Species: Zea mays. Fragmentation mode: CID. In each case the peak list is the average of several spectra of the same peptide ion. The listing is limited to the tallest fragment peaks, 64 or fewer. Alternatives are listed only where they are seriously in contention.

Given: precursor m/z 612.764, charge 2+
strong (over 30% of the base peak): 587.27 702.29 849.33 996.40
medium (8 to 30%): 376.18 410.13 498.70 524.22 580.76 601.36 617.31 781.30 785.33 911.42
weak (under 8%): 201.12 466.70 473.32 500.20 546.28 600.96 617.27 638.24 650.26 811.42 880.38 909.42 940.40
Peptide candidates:
* DLFM(ox)DPDEAR: fairly confident
Modifications: oxidation on M4
Labelled peaks: 201.12 -> a2, 376.18 -> b3, 410.13 -> int FM(ox)D, 466.70 -> y8-CH4SO(2+), 498.70 -> y8(2+), 580.76 -> precursor-CH4SO(2+), 587.27 -> y5, 638.24 -> b5, 702.29 -> y6, 785.33 -> y7-CH4SO, 849.33 -> y7, 996.40 -> y8